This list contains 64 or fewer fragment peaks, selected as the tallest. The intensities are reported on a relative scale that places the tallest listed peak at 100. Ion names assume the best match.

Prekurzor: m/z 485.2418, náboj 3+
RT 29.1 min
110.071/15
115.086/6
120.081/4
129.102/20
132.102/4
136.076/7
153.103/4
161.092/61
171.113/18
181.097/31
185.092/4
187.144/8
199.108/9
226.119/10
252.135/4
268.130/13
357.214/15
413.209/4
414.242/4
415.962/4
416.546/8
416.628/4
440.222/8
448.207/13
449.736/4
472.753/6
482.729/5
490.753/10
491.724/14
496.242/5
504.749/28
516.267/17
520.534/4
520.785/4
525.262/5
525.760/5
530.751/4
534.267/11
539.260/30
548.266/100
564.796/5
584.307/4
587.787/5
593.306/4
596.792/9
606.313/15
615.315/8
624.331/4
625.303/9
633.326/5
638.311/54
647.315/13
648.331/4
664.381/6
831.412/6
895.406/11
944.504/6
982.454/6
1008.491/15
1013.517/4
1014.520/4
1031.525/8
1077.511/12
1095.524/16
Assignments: Imm-Y at 136.076; y2 at 161.092; internal PT-CO at 171.113; internal PT-H2O at 181.097; internal SP at 185.092; internal PT at 199.108; b7++ at 448.207; b8++ at 504.749; b9-H2O++ at 539.260; b9++ at 548.266; b10-H2O++ at 587.787; b10++ at 596.792; b11-H2O++ at 638.311; b11++ at 647.315; b7-CH4SO at 831.412; b7 at 895.406; b8 at 1008.491; b9-CH4SO at 1031.525; b9-H2O at 1077.511; b9 at 1095.524
Shortlist: {"KM(ox)RNGYELSPTAA": 0.90}
Modifications: oxidation on M2; Molecular formula: C61H100N18O21S; Calculated mass: 1452.7031 Da; Matched intensity: 59%; Cleavages seen: 5 of 12; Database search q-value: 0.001; Neutral mass: 1452.704 Da

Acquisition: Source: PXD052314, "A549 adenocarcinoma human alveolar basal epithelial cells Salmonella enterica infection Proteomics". The study covers Escherichia coli and Homo sapiens. Recorded for this sample: strain: A549; material: cells. The peptides were not produced by a protease digestion step. Note that the data were acquired on Orbitrap Exploris 480 with HCD fragmentation.